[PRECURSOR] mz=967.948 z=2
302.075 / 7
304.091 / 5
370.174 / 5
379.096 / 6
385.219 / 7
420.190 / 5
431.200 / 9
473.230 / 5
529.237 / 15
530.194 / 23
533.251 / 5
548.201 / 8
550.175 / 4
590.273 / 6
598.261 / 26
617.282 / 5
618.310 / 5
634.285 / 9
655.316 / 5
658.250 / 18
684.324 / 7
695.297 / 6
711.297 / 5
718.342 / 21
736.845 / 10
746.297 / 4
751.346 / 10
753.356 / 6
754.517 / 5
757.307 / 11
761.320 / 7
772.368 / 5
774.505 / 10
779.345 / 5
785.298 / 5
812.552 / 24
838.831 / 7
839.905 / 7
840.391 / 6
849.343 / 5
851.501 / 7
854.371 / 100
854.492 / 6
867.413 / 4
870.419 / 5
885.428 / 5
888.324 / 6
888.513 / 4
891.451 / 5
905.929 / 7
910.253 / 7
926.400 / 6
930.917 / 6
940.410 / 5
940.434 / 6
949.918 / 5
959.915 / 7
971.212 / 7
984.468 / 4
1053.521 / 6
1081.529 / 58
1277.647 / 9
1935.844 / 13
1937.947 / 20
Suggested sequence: ATVQGPDGQQVPVQM(+15.99)GSYG, 0.60
Observed mass: 1933.881 Da
Fragment annotation:
302.075 / 7 (unknown)
304.091 / 5 (unknown)
370.174 / 5 (unknown)
379.096 / 6 (unknown)
385.219 / 7 (unknown)
420.190 / 5 (unknown)
431.200 / 9 (unknown)
473.230 / 5 (unknown)
529.237 / 15 (unknown)
530.194 / 23 (y5)
533.251 / 5 (unknown)
548.201 / 8 (unknown)
550.175 / 4 (unknown)
590.273 / 6 (unknown)
598.261 / 26 (unknown)
617.282 / 5 (unknown)
618.310 / 5 (unknown)
634.285 / 9 (unknown)
655.316 / 5 (unknown)
658.250 / 18 (y6)
684.324 / 7 (unknown)
695.297 / 6 (unknown)
711.297 / 5 (unknown)
718.342 / 21 (unknown)
736.845 / 10 (unknown)
746.297 / 4 (unknown)
751.346 / 10 (unknown)
753.356 / 6 (unknown)
754.517 / 5 (unknown)
757.307 / 11 (unknown)
761.320 / 7 (unknown)
772.368 / 5 (unknown)
774.505 / 10 (unknown)
779.345 / 5 (unknown)
785.298 / 5 (unknown)
812.552 / 24 (unknown)
838.831 / 7 (unknown)
839.905 / 7 (unknown)
840.391 / 6 (unknown)
849.343 / 5 (unknown)
851.501 / 7 (unknown)
854.371 / 100 (y8)
854.492 / 6 (unknown)
867.413 / 4 (unknown)
870.419 / 5 (unknown)
885.428 / 5 (unknown)
888.324 / 6 (unknown)
888.513 / 4 (unknown)
891.451 / 5 (unknown)
905.929 / 7 (unknown)
910.253 / 7 (unknown)
926.400 / 6 (unknown)
930.917 / 6 (unknown)
940.410 / 5 (unknown)
940.434 / 6 (unknown)
949.918 / 5 (unknown)
959.915 / 7 (unknown)
971.212 / 7 (unknown)
984.468 / 4 (unknown)
1053.521 / 6 (unknown)
1081.529 / 58 (b11)
1277.647 / 9 (b13)
1935.844 / 13 (unknown)
1937.947 / 20 (unknown)

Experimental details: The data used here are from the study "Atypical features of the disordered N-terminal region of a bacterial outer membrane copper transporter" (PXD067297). In terms of species, the sample is from Caulobacter vibrioides NA1000. Sample conditions: strain: NA1000; medium: PYE. The digestion used trypsin. The mass spectrometer was timsTOF Pro.